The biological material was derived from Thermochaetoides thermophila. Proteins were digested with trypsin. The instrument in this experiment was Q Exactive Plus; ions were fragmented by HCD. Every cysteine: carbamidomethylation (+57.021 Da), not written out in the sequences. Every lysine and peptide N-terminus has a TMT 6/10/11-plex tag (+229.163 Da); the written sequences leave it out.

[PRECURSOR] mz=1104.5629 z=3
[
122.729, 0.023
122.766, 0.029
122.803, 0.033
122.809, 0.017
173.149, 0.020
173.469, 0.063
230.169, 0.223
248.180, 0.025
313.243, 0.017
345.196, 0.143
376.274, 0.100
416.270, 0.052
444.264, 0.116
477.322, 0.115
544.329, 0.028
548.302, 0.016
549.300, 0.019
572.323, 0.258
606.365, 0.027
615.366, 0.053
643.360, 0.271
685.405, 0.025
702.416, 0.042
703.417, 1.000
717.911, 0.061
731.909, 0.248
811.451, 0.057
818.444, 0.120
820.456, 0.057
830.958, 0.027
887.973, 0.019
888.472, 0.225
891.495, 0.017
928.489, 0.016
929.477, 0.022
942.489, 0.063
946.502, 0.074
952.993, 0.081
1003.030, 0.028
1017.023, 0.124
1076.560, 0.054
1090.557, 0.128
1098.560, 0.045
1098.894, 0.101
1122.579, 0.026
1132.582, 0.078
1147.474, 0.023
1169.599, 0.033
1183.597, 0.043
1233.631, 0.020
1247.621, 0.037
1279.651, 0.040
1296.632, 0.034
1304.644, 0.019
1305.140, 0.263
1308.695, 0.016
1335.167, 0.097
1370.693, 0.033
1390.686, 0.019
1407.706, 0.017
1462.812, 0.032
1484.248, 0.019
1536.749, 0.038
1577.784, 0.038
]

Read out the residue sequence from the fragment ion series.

Neutral mass 3310.667 Da (precursor m/z 1104.5629, 3+).

y series from the C-terminal end, starting value H2O + H+ (19.018):
y1 376.274: +357.256 = K(+229.16)
y2 477.322: +101.048 = T
y3 606.365: +129.043 = E
y4 703.417: +97.052 = P
y5 818.444: +115.027 = D
y6 946.502: +128.058 = Q
y7 1132.582: +186.080 = W
y8 1279.651: +147.069 = F
y9 1407.706: +128.055 = Q
y10 1536.749: +129.043 = E
Between the last y ion and the whole peptide (MH+): 1774.93 = unidentified residues

We read the b series from the N-terminus, starting from a proton (1.007):
b1 345.196: +344.189 = D with the terminal +229.16
b2 444.264: +99.068 = V
b3 572.323: +128.059 = Q
b4 643.360: +71.037 = A
b6 811.451: +168.091 = a gap, perhaps A + P
b7 942.489: +131.038 = M
b9 1462.812: +520.323 = a gap, perhaps K(+229.16) + Y

Joining the ladders at b 1462.812 and y 1536.749: 313.12 = unidentified residues

From these steps alone: DVQA<168.091>M<520.323><313.12>EQFWQDPETK.

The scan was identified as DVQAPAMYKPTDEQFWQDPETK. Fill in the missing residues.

168.091: PA, 168.090 by calculation
520.323: YK[TMT6plex], 520.321 by calculation
313.12: PTD, 313.127 by calculation
The whole peptide comes to 3310.679 Da, against 3310.667 measured.

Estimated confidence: 99%
Explained peaks:
y1: 376.274
y2: 477.322
y3: 606.365
y4: 703.417
y5: 818.444
y6: 946.502
y7: 1132.582
y8: 1279.651
y9: 1407.706
y10: 1536.749
y18++: 1335.167
y19++: 1370.693
y21++: 1484.248
b1: 345.196
b2: 444.264
b3: 572.323
b4: 643.360
b6: 811.451
b7: 942.489
b9: 1462.812
b9++: 731.909
b11++: 830.958
b12++: 888.472
b13++: 952.993
b14++: 1017.023
b15++: 1090.557
b16++: 1183.597
b17++: 1247.621
b18++: 1305.140
y4-H2O: 685.405
y6-H2O: 928.489
y6-NH3: 929.477
y9-NH3: 1390.686
b18-NH3++: 1296.632
a2: 416.270
a3: 544.329
a4: 615.366
parent-H2O+++: 1098.560
parent-NH3+++: 1098.894
internal-PAMYK: 820.456
intact tag: 230.169